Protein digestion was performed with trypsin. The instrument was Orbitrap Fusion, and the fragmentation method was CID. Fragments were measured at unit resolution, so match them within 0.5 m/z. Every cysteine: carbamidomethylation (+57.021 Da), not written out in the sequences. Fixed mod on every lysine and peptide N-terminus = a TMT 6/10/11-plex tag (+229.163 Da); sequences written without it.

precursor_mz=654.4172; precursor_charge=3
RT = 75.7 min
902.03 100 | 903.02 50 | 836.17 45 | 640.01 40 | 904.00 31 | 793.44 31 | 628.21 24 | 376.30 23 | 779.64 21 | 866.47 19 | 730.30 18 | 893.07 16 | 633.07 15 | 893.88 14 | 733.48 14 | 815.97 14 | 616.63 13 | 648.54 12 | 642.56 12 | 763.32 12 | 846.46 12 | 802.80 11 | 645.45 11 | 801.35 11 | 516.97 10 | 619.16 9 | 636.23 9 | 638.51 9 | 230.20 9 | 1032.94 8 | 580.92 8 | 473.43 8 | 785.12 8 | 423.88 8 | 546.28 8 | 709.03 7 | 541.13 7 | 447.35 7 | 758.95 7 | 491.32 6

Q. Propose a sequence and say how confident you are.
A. TNTLAAQSVIKK
Conf.: 0.99

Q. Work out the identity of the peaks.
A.
y1	376.30
y3 2+	423.88
y4 2+	473.43
y5 2+	516.97
b3	546.28
y6 2+	580.92
y7 2+	616.63
precursor-H2O 3+	648.54
b5	730.30
y2	733.48
y10 2+	758.95
b11 2+	793.44
b6	801.35
y11 2+	815.97
y3	846.46

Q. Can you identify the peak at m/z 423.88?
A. The ion y3 2+ accounts for m/z 423.88: the last 3 residues (IKK), charge 2+.

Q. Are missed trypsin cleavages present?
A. The count is 1, after K11.

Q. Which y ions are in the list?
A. y1, y2, y3, y4, y5, y6, y7, y10 and y11.